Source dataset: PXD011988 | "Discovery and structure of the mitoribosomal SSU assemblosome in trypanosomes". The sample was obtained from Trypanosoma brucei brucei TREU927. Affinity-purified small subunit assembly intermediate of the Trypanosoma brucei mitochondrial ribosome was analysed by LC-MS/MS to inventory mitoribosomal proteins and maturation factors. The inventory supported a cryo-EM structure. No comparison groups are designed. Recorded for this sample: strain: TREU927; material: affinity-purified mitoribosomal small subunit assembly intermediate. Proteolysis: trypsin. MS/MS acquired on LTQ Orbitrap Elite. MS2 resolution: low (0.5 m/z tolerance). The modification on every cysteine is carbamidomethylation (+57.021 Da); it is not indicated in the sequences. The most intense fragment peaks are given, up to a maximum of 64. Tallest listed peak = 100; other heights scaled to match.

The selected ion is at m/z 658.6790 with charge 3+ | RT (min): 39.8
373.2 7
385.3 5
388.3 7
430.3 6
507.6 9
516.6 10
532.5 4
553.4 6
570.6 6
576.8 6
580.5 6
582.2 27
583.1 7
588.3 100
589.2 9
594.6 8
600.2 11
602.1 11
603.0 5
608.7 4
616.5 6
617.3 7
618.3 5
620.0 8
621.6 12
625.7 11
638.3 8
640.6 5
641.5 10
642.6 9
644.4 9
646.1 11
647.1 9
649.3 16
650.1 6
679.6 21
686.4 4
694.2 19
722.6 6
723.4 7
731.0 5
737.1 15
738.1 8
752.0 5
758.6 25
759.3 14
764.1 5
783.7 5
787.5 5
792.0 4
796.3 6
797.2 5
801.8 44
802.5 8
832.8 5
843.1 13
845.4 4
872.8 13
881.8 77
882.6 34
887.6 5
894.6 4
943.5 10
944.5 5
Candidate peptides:
  VLCEDGRLPFQAGTALAR 99%
Modified residues: only the fixed ones
Mass error: -0.1 ppm
Matched intensity: 44%
Bonds covered: 8 of 17
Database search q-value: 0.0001
Protein: Uncharacterized protein (Tb08.26A17.80, Q57XF9)
Residues: 72-89
Organism: Trypanosoma brucei
Measured neutral mass: 1973.015 Da
Residues whose order the peaks leave open: V1-L2, G6-L8, P9-F10, Q11-A12, G13-T14, A15-R18
What each peak is:
m/z 373.2: b3
m/z 430.3: y4
m/z 516.6: y10(2+)
m/z 588.3: y6
m/z 589.2: y6 iso1
m/z 617.3: b5
m/z 679.6: y13(2+)
m/z 694.2: b12(2+)
m/z 737.1: y14(2+)
m/z 787.5: y8
m/z 801.8: y15(2+)
m/z 881.8: y16(2+)
m/z 943.5: b8
m/z 944.5: b8 iso1